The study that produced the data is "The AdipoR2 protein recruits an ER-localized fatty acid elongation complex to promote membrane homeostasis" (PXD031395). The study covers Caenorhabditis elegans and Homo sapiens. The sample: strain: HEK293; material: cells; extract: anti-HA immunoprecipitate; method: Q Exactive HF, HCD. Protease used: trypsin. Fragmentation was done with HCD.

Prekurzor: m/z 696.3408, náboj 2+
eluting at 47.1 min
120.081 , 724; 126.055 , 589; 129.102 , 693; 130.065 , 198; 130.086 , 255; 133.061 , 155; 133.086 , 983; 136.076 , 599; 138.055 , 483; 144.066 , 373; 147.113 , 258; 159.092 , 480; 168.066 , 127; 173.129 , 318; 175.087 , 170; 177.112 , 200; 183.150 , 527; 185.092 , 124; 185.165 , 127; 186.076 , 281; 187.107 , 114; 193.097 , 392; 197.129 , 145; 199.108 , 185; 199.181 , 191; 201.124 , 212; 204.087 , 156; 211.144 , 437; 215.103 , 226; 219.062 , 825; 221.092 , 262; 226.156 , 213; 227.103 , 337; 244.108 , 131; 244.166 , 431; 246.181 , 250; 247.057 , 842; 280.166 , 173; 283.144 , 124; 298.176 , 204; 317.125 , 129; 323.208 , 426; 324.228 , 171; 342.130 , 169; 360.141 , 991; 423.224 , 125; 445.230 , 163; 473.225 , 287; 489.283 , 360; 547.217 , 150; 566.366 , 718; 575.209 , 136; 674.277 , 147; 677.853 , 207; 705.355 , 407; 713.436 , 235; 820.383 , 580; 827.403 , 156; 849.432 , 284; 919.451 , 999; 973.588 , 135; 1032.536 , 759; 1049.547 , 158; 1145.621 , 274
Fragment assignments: 147.113 is y1 +K, 246.181 is y2 +V, 489.283 is y4 +GW, 705.355 is y6 +SE, 820.383 is y7 +D, 919.451 is y8 +V, 1032.536 is y9 +L, 1145.621 is y10 +L, 247.057 is b2 +C[+45.9877]P, 360.141 is b3 +L, 473.225 is b4 +L, 129.102 is y1-H2O, 130.086 is y1-NH3, 342.130 is b3-H2O, 219.062 is a2, 445.230 is a4, 324.228 is int(PLL), 159.092 is W immonium
Top hit: C[+45.9877]PLLVDSEGWVK (confidence 99%)
Mods: methylthio (MMTS) blocking on C1 | Chemical formula: C62H98N14O18S2 | Calculated mass: 1390.6625 Da | Protein match: Polymeric immunoglobulin receptor (PIGR, P01833) | Neutral mass: 1390.667 Da | Residues whose order the peaks leave open: C1-P2, S7-E8, G9-W10